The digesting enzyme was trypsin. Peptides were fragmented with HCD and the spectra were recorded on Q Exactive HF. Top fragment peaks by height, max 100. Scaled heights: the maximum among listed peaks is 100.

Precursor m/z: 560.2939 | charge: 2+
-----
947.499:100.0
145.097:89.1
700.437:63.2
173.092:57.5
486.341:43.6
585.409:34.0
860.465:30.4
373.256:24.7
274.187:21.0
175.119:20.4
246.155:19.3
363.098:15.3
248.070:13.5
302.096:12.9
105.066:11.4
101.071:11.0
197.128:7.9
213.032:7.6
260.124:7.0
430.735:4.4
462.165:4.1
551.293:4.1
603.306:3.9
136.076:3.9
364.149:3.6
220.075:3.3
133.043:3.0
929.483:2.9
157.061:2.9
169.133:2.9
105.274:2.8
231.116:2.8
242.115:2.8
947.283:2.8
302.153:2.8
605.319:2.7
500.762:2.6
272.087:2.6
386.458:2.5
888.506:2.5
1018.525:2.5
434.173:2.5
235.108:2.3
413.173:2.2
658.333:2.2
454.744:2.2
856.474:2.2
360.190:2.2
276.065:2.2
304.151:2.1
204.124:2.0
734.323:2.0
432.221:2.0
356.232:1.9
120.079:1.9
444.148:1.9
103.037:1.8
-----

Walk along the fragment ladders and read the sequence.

In neutral form, the 2+ precursor at m/z 560.2939 has a mass of 1118.573 Da.

Here is the y series, read from the C-terminus and starting from water plus a proton (19.018):
y1 175.119: +156.101 = R
y2 274.187: +99.068 = V
y3 373.256: +99.069 = V
y4 486.341: +113.085 = L/I
y5 585.409: +99.068 = V
y6 700.437: +115.028 = D
y7 860.465: +160.028 = C(+57.02)
y8 947.499: +87.034 = S
y9 1018.525: +71.026 = A
End of the y ladder to MH+: 101.06 = T

Reading from the N-terminal end, the b series starts at a proton (1.007):
b2 173.092: +172.085 = a gap that fits A + T (order open)
b3 260.124: +87.032 = S

The peptide in the match is TASC[+57.0215]DVLVVR, at 1118.575 Da by calculation. Caveat: nothing in these steps tells L from I.

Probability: 99%
Explained peaks: 175.119 y1 +R, 274.187 y2 +V, 373.256 y3 +V, 486.341 y4 +L, 585.409 y5 +V, 700.437 y6 +D, 860.465 y7 +C[+57.0215], 430.735 y7++, 947.499 y8 +S, 1018.525 y9 +A, 173.092 b2 +TA, 260.124 b3 +S, 356.232 y3-NH3, 929.483 y8-H2O, 500.762 y9-H2O++, 242.115 b3-H2O, 145.097 a2, 551.293 precursor-H2O++, 220.075 internal SC[+57.0215]-CO, 248.070 internal SC[+57.0215], 276.065 internal C[+57.0215]D, 363.098 internal SC[+57.0215]D, 462.165 internal SC[+57.0215]DV, 133.043 immonium C(cam)